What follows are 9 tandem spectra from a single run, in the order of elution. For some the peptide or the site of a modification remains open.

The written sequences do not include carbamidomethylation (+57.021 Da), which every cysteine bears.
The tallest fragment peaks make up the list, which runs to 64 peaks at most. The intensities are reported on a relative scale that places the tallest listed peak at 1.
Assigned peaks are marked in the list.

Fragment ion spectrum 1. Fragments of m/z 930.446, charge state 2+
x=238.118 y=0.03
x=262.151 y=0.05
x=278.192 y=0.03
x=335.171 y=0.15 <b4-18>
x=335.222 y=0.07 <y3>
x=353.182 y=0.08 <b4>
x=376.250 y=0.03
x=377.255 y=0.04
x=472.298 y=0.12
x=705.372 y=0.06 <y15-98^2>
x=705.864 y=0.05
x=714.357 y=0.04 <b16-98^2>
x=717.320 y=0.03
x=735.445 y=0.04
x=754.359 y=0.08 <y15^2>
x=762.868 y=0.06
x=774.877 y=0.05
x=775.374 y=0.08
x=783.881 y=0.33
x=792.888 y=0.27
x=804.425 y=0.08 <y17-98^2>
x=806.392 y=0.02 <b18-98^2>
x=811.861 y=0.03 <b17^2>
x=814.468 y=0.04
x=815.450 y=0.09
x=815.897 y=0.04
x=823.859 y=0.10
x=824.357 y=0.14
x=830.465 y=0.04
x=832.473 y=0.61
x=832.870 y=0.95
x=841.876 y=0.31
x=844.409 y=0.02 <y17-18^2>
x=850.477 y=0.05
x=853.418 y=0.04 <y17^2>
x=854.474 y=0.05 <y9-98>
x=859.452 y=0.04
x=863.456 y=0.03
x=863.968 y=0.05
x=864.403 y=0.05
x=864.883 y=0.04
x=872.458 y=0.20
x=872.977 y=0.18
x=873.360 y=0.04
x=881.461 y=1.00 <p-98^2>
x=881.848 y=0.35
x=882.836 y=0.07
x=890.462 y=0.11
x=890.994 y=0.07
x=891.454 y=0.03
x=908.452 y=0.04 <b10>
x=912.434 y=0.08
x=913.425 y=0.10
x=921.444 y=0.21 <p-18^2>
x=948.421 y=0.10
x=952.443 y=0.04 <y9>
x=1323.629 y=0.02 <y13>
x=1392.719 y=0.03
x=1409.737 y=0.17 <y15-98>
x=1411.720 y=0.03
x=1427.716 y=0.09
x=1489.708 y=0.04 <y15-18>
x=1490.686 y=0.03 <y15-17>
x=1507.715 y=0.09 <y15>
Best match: PGPTPSGTNVGSSGR[Label:13C(6)]S[Phospho]PSK[Label:2H(4)] [0.60]; alternatively PGPTPSGTNVGSS[Phospho]GR[Label:13C(6)]SPSK[Label:2H(4)] [0.10]; alternatively PGPTPSGTNVGS[Phospho]SGR[Label:13C(6)]SPSK[Label:2H(4)] [0.05]
The fragments leave the site open.

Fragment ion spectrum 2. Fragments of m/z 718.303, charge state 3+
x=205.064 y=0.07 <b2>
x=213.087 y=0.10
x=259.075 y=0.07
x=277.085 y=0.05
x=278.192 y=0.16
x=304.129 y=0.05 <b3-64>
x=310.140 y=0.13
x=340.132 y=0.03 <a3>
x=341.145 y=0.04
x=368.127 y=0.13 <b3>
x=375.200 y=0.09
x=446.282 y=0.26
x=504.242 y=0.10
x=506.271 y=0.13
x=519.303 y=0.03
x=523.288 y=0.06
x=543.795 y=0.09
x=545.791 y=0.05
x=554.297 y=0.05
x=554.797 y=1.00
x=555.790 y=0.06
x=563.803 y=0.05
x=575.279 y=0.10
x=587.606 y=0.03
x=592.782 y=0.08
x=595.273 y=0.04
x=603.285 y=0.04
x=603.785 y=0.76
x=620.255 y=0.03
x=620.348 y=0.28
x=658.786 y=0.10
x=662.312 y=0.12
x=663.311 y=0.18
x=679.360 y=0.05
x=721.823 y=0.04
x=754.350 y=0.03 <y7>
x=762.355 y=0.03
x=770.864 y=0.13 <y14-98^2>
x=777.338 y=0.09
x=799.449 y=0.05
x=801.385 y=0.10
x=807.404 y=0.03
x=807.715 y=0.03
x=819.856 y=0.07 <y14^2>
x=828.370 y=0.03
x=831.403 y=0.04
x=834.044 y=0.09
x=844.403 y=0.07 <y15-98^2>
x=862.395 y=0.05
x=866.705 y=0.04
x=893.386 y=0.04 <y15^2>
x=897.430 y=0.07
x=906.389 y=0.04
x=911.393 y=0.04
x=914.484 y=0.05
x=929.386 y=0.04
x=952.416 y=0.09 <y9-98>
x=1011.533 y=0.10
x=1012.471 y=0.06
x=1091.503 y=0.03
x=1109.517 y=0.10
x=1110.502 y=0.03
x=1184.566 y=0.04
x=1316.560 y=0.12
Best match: M[Oxidation]GYFPTEEK[Label:2H(4)]S[Phospho]ETDENSGK[Label:2H(4)] [0.70]; alternatively M[Oxidation]GYFPTEEK[Label:2H(4)]SETDENS[Phospho]GK[Label:2H(4)] [0.05]; alternatively M[Oxidation]GYFPT[Phospho]EEK[Label:2H(4)]SETDENSGK[Label:2H(4)] [0.05]; alternatively M[Oxidation]GYFPTEEK[Label:2H(4)]SET[Phospho]DENSGK[Label:2H(4)] [0.05]
The fragments leave the site open.

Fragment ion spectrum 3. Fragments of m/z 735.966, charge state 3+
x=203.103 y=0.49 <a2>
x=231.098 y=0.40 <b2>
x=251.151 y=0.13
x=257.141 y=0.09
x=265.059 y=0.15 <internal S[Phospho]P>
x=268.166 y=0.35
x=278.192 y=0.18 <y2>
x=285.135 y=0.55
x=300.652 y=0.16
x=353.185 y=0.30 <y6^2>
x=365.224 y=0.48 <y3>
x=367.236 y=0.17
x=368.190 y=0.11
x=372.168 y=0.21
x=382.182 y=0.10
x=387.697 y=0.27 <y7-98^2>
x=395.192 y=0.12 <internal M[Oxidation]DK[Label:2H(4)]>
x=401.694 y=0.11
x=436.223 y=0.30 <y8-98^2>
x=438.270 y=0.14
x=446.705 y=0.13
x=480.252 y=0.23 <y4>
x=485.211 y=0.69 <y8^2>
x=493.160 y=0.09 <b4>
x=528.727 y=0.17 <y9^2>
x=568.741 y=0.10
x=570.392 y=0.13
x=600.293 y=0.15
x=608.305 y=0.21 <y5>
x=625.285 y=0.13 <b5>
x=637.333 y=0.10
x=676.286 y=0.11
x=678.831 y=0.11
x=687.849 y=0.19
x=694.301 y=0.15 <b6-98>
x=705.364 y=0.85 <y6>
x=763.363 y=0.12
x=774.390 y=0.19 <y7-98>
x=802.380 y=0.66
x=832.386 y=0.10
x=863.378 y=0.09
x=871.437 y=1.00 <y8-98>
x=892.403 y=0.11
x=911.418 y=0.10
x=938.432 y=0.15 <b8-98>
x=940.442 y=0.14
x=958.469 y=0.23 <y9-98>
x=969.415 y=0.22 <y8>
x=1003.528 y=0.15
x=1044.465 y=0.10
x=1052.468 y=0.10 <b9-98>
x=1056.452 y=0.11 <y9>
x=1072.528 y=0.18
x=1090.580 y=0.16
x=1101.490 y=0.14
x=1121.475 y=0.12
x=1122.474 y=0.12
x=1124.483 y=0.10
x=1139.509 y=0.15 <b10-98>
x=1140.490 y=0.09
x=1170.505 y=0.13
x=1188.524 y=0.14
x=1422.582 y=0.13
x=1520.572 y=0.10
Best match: TEM[Oxidation]DK[Label:2H(4)]S[Phospho]PFNSPS[Phospho]PQDSPR[Label:13C(6)] [0.99]

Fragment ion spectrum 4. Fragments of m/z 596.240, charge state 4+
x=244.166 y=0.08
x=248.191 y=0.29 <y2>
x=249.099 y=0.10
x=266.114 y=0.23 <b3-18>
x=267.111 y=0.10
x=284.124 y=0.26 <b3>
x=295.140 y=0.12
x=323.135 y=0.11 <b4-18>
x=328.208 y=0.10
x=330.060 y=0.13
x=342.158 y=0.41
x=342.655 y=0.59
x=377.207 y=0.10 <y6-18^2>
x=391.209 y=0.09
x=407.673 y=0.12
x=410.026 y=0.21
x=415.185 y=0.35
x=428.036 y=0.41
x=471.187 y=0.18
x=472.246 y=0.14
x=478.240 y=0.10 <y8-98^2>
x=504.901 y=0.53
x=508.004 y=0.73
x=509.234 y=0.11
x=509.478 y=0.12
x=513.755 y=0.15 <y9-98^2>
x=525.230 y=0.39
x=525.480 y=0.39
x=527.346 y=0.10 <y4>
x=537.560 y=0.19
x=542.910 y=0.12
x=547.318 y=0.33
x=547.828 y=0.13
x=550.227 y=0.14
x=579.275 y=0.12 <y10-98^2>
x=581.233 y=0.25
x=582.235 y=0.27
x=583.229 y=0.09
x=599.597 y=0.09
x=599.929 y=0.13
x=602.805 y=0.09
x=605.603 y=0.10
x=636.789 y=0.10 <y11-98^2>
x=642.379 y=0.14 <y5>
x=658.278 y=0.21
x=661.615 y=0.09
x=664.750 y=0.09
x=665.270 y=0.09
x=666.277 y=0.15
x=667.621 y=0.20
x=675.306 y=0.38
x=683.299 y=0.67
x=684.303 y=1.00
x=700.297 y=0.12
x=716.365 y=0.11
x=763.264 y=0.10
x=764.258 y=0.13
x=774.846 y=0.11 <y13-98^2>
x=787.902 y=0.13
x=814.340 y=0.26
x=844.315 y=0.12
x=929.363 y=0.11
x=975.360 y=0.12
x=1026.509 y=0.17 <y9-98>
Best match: EGPGEEHFEDMAS[Phospho]DEDM[Oxidation]K[Label:2H(4)]PK[Label:2H(4)] [0.90]

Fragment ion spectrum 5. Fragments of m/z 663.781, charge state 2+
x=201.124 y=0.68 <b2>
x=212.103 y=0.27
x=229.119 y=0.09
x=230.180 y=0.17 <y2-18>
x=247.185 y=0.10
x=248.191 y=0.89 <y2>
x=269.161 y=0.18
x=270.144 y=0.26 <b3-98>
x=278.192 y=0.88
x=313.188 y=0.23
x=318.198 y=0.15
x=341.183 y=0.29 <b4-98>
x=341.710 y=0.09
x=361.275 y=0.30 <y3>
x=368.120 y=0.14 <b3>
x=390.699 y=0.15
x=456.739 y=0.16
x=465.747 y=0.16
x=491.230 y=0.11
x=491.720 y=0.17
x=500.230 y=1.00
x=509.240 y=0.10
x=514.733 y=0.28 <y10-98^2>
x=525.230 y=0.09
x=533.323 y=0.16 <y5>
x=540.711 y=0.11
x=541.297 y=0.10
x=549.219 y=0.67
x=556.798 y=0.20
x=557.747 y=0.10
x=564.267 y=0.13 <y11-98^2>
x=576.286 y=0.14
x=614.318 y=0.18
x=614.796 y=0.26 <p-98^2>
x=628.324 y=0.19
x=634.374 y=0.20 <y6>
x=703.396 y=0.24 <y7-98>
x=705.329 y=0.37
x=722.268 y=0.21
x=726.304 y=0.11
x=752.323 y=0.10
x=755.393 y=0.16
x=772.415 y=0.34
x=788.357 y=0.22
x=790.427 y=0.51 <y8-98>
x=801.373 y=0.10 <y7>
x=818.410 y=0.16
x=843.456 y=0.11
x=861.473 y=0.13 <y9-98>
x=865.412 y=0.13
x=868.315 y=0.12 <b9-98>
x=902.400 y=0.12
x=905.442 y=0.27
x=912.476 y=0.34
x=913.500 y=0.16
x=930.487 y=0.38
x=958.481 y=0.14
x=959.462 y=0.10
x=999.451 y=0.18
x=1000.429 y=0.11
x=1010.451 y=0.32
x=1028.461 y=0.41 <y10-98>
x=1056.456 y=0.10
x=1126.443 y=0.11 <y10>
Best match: TVS[Phospho]ASS[Phospho]TGDLPK[Label:2H(4)] [0.95]

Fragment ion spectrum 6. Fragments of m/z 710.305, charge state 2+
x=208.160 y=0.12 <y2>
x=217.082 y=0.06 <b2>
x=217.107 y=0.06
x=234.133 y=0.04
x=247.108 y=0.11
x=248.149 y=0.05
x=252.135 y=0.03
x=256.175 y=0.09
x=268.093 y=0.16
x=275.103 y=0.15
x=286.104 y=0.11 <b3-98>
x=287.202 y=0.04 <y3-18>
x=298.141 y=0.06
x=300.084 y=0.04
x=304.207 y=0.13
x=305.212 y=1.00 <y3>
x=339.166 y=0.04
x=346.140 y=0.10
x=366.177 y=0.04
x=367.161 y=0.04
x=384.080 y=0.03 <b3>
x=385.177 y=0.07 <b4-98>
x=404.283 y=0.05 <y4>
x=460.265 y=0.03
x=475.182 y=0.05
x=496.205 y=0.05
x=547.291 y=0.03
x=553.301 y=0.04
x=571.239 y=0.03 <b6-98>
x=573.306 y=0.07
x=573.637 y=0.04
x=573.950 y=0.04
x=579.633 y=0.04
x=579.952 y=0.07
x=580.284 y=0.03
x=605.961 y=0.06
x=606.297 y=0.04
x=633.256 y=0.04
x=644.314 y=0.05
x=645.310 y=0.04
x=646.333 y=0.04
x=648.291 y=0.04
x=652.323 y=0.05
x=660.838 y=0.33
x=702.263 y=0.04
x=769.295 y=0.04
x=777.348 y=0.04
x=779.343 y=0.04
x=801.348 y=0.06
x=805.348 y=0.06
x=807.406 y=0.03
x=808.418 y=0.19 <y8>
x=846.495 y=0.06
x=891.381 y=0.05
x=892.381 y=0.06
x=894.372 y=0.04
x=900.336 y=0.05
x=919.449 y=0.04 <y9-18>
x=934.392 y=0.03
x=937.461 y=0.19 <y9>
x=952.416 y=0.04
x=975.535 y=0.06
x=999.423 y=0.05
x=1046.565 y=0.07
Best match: DTS[Phospho]VEGSEMVPGK[Label:2H(4)] [0.90]; alternatively DT[Phospho]SVEGSEMVPGK[Label:2H(4)] [0.05]
The fragments leave the site open.

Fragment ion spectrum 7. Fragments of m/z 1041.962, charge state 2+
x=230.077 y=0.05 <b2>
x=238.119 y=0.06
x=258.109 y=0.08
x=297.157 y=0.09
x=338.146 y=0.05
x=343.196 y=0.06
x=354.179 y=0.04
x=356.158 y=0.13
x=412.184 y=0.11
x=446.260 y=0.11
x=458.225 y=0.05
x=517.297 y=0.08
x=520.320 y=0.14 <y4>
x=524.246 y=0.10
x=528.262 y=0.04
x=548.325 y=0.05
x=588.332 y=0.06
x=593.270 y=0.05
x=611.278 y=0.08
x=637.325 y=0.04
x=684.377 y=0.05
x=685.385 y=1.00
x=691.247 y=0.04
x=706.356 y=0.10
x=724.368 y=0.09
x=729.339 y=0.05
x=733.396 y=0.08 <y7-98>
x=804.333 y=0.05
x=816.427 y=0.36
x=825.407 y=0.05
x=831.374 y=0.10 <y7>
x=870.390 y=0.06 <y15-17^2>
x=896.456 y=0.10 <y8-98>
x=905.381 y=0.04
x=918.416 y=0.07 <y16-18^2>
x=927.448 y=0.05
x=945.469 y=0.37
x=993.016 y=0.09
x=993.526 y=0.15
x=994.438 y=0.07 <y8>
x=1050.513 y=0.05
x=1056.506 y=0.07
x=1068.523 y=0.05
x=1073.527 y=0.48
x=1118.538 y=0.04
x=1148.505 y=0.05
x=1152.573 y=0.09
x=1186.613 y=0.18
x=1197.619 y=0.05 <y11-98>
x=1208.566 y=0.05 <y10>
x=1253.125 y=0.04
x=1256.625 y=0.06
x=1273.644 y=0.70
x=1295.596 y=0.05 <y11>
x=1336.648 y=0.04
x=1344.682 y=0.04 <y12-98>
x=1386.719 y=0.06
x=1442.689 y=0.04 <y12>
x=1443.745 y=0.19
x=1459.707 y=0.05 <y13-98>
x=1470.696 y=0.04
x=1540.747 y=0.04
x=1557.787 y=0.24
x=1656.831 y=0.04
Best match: DNPAQDFSTLYGSS[Phospho]PLER[Label:13C(6)] [0.75]; alternatively DNPAQDFSTLYGS[Phospho]SPLER[Label:13C(6)] [0.15]
The fragments leave the site open.

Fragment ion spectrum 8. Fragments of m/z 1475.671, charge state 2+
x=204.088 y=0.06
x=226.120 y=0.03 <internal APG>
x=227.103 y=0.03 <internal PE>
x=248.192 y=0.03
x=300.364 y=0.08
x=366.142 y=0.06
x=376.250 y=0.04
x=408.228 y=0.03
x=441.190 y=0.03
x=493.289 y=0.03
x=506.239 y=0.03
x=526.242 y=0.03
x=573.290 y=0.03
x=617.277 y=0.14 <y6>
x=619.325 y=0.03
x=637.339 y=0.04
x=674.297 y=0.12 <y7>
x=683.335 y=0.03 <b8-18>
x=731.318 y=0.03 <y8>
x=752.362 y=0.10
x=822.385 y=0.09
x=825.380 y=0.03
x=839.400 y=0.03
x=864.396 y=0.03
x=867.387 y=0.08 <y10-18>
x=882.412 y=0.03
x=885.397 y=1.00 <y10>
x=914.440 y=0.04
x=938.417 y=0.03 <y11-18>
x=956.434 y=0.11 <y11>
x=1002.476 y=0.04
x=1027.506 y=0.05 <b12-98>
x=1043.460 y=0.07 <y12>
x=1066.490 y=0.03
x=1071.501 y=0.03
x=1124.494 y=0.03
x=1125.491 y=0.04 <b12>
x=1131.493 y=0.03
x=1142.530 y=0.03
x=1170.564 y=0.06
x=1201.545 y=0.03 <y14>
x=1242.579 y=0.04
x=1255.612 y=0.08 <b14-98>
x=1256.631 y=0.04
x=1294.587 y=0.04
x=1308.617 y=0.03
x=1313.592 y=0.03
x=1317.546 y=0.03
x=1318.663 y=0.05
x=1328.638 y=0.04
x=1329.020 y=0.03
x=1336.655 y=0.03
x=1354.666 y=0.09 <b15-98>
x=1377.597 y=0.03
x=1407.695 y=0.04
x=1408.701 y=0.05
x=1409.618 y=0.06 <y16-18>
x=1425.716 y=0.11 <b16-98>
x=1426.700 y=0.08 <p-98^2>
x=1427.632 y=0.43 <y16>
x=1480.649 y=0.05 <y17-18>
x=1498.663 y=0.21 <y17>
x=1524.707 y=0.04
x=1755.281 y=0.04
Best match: LASPSGSTSS[Phospho]GLEVVAPEGTSAPGGGPGTLDD [0.30]; alternatively LASPSGSTS[Phospho]SGLEVVAPEGTSAPGGGPGTLDD [0.15]; alternatively LAS[Phospho]PSGSTSSGLEVVAPEGTSAPGGGPGTLDD [0.15]; alternatively LASPSGS[Phospho]TSSGLEVVAPEGTSAPGGGPGTLDD [0.15]
The fragments leave the site open.

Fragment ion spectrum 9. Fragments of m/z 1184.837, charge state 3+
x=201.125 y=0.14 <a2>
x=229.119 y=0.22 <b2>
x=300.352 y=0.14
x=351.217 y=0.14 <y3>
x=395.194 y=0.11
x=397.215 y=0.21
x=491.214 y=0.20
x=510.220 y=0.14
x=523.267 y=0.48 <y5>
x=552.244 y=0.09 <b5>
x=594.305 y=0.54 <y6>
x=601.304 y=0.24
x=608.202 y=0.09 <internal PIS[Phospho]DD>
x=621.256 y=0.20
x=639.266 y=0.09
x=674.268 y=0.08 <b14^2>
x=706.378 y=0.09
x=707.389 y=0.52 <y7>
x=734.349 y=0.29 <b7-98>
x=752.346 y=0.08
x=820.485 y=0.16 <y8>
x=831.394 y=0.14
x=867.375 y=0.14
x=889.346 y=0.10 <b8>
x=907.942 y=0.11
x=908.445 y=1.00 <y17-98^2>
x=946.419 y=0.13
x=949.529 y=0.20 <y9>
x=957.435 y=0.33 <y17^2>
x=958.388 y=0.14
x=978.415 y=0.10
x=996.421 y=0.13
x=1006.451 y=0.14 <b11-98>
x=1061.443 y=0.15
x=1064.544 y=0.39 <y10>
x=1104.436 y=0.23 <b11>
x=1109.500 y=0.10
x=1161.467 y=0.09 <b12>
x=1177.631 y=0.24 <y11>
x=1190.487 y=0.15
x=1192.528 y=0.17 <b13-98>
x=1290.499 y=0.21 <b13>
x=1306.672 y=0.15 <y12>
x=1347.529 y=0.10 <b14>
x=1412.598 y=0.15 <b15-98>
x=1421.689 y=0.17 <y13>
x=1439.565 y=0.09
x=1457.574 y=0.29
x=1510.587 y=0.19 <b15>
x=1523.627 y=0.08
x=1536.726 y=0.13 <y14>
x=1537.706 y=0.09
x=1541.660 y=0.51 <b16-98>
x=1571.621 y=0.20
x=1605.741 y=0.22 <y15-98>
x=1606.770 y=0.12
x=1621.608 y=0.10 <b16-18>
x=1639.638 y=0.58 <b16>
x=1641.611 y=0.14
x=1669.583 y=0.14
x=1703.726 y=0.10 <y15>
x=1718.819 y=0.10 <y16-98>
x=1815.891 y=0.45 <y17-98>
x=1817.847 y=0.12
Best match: LDDAHS[Phospho]LGSGAGEGYEPIS[Phospho]DDELDEILAGDAEK[Label:2H(4)] [0.80]; alternatively LDDAHSLGS[Phospho]GAGEGYEPIS[Phospho]DDELDEILAGDAEK[Label:2H(4)] [0.20]
The fragments leave the site open.

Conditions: The specimen is from Homo sapiens. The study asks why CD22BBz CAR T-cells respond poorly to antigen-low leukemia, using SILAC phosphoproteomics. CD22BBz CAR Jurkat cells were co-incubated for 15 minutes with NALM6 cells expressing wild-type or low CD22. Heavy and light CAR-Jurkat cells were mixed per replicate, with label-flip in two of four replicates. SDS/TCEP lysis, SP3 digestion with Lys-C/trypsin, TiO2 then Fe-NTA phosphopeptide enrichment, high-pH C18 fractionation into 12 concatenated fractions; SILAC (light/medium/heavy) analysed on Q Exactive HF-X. Recorded for this sample: strain: Jurkat (CD22BBz CAR clone) co-incubated with NALM6; material: cells; time: 15 min co-incubation; extract: phosphopeptides (TiO2 and Fe-NTA enrichment); fraction: high pH fraction 6. enzyme=trypsin. Instrument used: Q Exactive HF-X. Fragmentation used: HCD.